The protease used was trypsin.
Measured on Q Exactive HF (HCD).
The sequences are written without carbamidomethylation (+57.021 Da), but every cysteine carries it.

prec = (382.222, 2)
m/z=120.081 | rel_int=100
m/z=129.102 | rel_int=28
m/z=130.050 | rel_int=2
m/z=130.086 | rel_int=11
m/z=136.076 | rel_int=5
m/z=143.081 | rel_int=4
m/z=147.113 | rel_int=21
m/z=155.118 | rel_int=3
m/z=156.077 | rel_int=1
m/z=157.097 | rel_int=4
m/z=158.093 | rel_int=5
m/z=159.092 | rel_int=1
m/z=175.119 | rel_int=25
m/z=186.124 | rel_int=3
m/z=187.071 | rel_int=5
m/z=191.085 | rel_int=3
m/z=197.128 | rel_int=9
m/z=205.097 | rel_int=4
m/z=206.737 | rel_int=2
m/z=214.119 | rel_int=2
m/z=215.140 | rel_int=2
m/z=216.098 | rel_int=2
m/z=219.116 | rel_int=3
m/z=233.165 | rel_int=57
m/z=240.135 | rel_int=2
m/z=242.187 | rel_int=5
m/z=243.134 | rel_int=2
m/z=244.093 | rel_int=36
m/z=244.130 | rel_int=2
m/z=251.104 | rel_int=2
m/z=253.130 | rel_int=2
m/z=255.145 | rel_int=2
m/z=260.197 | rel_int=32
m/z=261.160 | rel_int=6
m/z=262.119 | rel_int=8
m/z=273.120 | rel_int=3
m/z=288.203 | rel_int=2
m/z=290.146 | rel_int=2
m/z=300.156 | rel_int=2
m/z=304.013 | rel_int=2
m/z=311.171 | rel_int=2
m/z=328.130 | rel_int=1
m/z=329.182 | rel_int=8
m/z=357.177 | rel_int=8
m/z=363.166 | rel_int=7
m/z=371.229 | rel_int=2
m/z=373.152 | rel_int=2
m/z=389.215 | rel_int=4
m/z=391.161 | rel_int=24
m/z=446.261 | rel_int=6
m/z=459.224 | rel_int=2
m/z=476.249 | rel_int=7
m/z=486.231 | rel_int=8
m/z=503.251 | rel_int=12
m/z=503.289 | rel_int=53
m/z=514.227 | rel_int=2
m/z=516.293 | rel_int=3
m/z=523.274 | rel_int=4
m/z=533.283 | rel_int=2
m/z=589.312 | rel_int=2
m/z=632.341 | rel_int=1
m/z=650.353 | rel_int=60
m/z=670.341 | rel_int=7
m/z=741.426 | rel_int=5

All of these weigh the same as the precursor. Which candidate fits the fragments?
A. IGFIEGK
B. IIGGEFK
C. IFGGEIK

C
Matches (b and y ions) = 3 for A, 2 for B and 5 for C.

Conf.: secure, 99%
Matched peaks:
m/z 120.081: F immonium
m/z 129.102: y1-H2O
m/z 130.086: y1-NH3
m/z 147.113: y1
m/z 187.071: int(GE)
m/z 205.097: int(FG)
m/z 215.140: int(EI-CO)
m/z 233.165: a2
m/z 242.187: y2-H2O
m/z 243.134: int(EI)
m/z 244.093: int(GGE)
m/z 260.197: y2
m/z 261.160: b2
m/z 262.119: int(FGG)
m/z 300.156: int(GEI)
m/z 357.177: int(GGEI)
m/z 371.229: y3-H2O
m/z 391.161: int(FGGE)
m/z 446.261: y4
m/z 486.231: b5-H2O
m/z 632.341: y6-H2O
m/z 650.353: y6